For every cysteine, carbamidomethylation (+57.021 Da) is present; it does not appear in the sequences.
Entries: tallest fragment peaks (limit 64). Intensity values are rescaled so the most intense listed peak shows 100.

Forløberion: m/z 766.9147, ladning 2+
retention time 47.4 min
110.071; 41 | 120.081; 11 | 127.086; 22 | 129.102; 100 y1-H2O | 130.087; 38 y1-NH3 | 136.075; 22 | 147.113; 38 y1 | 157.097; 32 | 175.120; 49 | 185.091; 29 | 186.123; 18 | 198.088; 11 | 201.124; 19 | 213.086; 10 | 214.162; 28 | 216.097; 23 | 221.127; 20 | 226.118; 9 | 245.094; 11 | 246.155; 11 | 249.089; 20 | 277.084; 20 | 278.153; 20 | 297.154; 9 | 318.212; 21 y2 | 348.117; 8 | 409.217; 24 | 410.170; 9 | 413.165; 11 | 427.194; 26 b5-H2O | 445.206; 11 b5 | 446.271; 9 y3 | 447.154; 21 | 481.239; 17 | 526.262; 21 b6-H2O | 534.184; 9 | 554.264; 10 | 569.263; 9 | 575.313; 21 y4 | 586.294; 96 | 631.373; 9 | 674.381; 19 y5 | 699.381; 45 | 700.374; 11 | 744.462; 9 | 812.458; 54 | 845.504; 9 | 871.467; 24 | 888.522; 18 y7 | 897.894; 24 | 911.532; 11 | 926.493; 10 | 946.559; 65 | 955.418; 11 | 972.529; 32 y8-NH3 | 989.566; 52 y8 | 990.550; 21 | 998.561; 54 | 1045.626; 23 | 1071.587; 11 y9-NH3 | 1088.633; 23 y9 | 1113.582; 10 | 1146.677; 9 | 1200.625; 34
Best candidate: AGTNTVTTLVEQK[Carbamyl]K
Confidence: 90%
Not ruled out: nothing close
PTMs: carbamylation on K13; Chemical formula: C64H113N19O24; Theoretical neutral mass: 1531.8206 Da; Matched intensity: 29%; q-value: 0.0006; Protein's organism: Dreissena polymorpha; Observed mass: 1531.815 Da; Order not shown by the fragments: A1-T5, T8-L9

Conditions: The sample was obtained from Dreissena polymorpha. The protease used was trypsin. Analysis was carried out on Q Exactive.